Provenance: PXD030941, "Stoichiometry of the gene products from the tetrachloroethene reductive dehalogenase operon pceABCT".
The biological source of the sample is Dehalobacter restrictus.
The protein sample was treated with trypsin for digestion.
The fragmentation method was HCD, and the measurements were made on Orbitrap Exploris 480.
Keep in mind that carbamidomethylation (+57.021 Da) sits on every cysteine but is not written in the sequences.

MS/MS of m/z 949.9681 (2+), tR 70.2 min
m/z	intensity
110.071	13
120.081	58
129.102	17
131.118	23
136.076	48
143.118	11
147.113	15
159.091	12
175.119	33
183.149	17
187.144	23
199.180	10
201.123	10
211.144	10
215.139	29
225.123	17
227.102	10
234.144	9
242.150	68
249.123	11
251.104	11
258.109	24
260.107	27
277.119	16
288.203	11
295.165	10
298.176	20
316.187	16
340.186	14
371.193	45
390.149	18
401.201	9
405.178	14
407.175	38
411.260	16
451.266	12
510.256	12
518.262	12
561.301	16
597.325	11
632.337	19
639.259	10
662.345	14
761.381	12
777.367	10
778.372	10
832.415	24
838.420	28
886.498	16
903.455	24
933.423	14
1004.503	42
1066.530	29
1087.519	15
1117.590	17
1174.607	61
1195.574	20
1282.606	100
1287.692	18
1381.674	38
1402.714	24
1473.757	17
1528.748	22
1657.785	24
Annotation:
y1 175.119
y2 288.203
y3 451.266
y6 838.420
y8 1066.530
y9 1195.574
y10 1282.606
y11 1381.674
y12 1528.748
y13 1657.785
b2 242.150
b3 371.193
b4 518.262
b2-NH3 225.123
LS internal 201.123
EF-CO internal 249.123
QE internal 258.109
EF internal 277.119
QEF internal 405.178
imm(F) 120.081
imm(Y) 136.076
imm(W) 159.091
Possible sequences:
1. IQEFVSEDLSNWYIR	99%
Modified residues: none | Formula: C87H127N21O27 | Mass error: +0.3 ppm | Explained intensity: 46% | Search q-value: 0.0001 | From protein: Isoleucine--tRNA ligase (ileS, A0A857DG91) | Protein's organism: Dehalobacter restrictus | Observed mass: 1897.922 Da